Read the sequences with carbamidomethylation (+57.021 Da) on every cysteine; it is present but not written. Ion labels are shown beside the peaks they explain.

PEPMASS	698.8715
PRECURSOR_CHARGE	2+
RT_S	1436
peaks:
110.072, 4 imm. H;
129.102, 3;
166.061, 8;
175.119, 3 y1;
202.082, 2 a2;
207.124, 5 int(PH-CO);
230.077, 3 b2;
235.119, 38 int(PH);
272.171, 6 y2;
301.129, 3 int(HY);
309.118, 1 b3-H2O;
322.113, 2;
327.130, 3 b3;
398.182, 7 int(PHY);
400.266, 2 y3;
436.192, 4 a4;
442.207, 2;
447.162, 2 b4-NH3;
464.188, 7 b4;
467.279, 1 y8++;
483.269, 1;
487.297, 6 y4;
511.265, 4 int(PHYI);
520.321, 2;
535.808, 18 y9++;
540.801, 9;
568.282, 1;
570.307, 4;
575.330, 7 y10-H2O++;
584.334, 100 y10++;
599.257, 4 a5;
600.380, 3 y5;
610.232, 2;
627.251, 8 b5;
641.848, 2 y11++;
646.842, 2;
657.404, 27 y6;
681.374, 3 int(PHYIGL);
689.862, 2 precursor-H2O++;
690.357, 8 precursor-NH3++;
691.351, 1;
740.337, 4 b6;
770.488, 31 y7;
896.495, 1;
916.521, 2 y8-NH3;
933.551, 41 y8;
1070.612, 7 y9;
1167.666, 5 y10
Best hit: NDPHYIGLSKPR [99%]
Formula: C62H97N19O18
Error: +1.8 ppm
Cleavages seen: 11 of 11
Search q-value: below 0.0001
Residues whose order the peaks leave open: none

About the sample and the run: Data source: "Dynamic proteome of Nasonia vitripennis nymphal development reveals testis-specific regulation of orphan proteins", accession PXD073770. The specimen is from Nasonia vitripennis. Proteolytic enzyme: trypsin. Tandem mass spectra were obtained on Q Exactive HF.